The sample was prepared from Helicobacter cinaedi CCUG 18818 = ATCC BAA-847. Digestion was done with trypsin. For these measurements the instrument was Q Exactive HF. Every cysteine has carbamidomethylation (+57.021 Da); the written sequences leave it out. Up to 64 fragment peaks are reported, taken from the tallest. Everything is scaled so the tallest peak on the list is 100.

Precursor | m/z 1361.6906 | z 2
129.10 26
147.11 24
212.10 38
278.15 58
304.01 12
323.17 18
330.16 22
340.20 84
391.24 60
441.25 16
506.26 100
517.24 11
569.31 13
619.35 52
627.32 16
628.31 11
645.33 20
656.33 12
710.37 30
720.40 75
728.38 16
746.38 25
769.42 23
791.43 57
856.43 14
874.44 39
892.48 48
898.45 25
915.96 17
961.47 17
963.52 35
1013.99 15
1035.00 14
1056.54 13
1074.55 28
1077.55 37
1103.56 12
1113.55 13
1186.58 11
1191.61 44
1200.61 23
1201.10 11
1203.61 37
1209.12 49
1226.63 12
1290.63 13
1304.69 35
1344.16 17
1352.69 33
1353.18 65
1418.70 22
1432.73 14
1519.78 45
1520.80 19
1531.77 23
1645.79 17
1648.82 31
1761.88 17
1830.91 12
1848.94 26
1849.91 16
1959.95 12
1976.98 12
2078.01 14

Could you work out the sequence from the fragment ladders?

Charge 2+ and m/z 1361.6906 put the neutral mass of the precursor at 2721.367 Da.

Reading from the C-terminal end, the y series starts at water plus a proton (19.018):
y1 147.11: +128.09 = K
y2 278.15: +131.04 = M
y3 391.24: +113.09 = L/I
y4 506.26: +115.02 = D
y5 619.35: +113.09 = L/I
y6 720.40: +101.05 = T
y7 791.43: +71.03 = A
y8 892.48: +101.05 = T
y9 963.52: +71.04 = A
y10 1077.55: +114.03 = N
y11 1191.61: +114.06 = N
y12 1304.69: +113.08 = L/I
y14 1519.78: +215.09 = tentatively N + T, or Q + S, order unknown
y15 1648.82: +129.04 = E
y17 1848.94: +200.12 = tentatively L/I + S, or T + V, order unknown
MH+ exceeds the last y ion by 873.43, corresponding to residues left unassigned

The b ladder begins at 1.007 (a proton) and is read from the N-terminus:
b ion 517.24: +516.23 = residues left unassigned
b ion 645.33: +128.09 = K
b ion 746.38: +101.05 = T
b ion 874.44: +128.06 = Q
b ion 961.47: +87.03 = S
b ion 1074.55: +113.08 = L/I
b ion 1203.61: +129.06 = E
b ion 1290.63: +87.02 = S
b ion 1418.70: +128.07 = Q
b ion 1531.77: +113.07 = L/I
b ion 1645.79: +114.02 = N

Combined: <516.23>KTQSLESQLNNATATLDLMK. These steps give only the mass of each gap. Read L as L or I.

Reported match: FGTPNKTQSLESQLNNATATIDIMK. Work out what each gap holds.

516.23: FGTPN, 516.233 by calculation
Total: 2721.364 Da calculated, 2721.367 Da from the precursor.

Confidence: secure
Peak annotations:
147.11	y1
278.15	y2
391.24	y3
506.26	y4
619.35	y5
720.40	y6
791.43	y7
892.48	y8
963.52	y9
1077.55	y10
1191.61	y11
1304.69	y12
1432.73	y13
1519.78	y14
1648.82	y15
1761.88	y16
1848.94	y17
1976.98	y18
2078.01	y19
1103.56	y20 2+
1209.12	y22 2+
517.24	b5
645.33	b6
746.38	b7
874.44	b8
961.47	b9
1074.55	b10
1203.61	b11
1290.63	b12
1418.70	b13
1531.77	b14
1645.79	b15
1830.91	b17
915.96	b17 2+
129.10	y1-H2O
1959.95	y18-NH3
1200.61	y22-NH3 2+
627.32	b6-H2O
628.31	b6-NH3
728.38	b7-H2O
856.43	b8-H2O
1056.54	b10-H2O
1186.58	b11-NH3
1352.69	prec-H2O 2+
1353.18	prec-NH3 2+
212.10	int PN
330.16	int SLE
340.20	int PNK
441.25	int TPNK
569.31	int PNKTQ
656.33	int PNKTQS